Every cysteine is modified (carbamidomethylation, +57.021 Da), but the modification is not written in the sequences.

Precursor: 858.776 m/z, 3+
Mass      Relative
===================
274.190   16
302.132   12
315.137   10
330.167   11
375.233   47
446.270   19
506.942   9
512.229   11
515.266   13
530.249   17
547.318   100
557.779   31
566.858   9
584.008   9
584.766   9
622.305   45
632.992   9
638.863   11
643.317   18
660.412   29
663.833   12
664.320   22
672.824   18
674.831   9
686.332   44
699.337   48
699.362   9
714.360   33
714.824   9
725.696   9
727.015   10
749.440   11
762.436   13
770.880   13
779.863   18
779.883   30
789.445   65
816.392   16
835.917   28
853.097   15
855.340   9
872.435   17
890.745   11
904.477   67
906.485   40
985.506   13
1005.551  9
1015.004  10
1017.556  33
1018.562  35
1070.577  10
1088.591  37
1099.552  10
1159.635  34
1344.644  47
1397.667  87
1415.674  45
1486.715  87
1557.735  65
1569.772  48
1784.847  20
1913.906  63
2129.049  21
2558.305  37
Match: RTEQQAASLEETAAALDELTATVR
Match confidence: 99%
Other contenders: nothing close
Formula: C106H180N32O42 | Monoisotopic mass: 2573.2933 Da | Bonds covered: 18 of 23 | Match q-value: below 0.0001
Assigned peaks:
y2: 274.19
internal ETA: 302.13
internal SLE: 330.17
y3: 375.23
y4: 446.27
b4: 515.27
y5: 547.32
b10²⁺: 557.78
b11²⁺: 622.31
b5: 643.32
y6: 660.41
b12-NH3²⁺: 664.32
b12²⁺: 672.82
b13-H2O²⁺: 699.34
b6: 714.36
b15-NH3²⁺: 770.88
y7: 789.45
b16²⁺: 835.92
precursor-NH3³⁺: 853.10
b8: 872.44
y8: 904.48
b9: 985.51
y9: 1017.56
y9 13C: 1018.56
y10-H2O: 1070.58
y10: 1088.59
y11: 1159.64
b12: 1344.64
b13-H2O: 1397.67
b13: 1415.67
b14: 1486.72
b15: 1557.74
b20: 2129.05

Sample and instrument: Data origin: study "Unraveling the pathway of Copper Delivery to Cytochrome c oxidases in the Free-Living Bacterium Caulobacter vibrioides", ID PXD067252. The sample was taken from Caulobacter vibrioides NA1000. Sample details: strain: NA1000; material: whole cells. Protease used: trypsin. Analysis was carried out on timsTOF Pro.